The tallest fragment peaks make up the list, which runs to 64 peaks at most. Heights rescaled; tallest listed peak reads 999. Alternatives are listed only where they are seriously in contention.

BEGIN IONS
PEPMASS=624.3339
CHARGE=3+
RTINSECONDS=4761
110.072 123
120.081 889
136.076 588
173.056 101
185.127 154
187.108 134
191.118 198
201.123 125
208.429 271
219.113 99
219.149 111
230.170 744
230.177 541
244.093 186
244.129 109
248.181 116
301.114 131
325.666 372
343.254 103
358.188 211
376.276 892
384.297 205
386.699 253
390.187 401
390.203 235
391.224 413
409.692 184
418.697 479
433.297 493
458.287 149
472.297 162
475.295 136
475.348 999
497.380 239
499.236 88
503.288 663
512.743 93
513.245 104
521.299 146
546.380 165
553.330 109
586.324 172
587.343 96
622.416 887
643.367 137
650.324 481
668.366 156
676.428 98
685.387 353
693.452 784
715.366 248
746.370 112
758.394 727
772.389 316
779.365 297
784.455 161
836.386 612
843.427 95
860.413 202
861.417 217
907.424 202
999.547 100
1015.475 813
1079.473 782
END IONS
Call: (+229.16)-C(+57.02)LM(+15.99)EGAGDVAFVK(+229.16) 0.99
Theoretical neutral mass: 1869.9734 Da | Error: +3.4 ppm | Share of listed intensity explained: 53% | Bonds covered: 11 of 12 | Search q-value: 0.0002 | Protein: Serotransferrin (TF, Q29443) | Protein's organism: Bos taurus
Assigned peaks:
120.081 → Imm-F
230.170 → cleaved tag
244.093 → int. AGD
301.114 → int. GAGD
376.276 → y1+
390.203 → b1+
475.295 → a2+
475.348 → y2+
503.288 → b2+
586.324 → b3-CH4SO+
622.416 → y3+
650.324 → b3+
676.428 → y4-NH3+
693.452 → y4+
715.366 → b4-CH4SO+
772.389 → b5-CH4SO+
779.365 → b4+
836.386 → b5+
843.427 → b6-CH4SO+
907.424 → b6+
1015.475 → b8-CH4SO+
1079.473 → b8+

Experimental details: The sample is from Homo sapiens. The proteins had been digested by trypsin. Spectra were acquired by HCD fragmentation; the instrument was Q Exactive HF.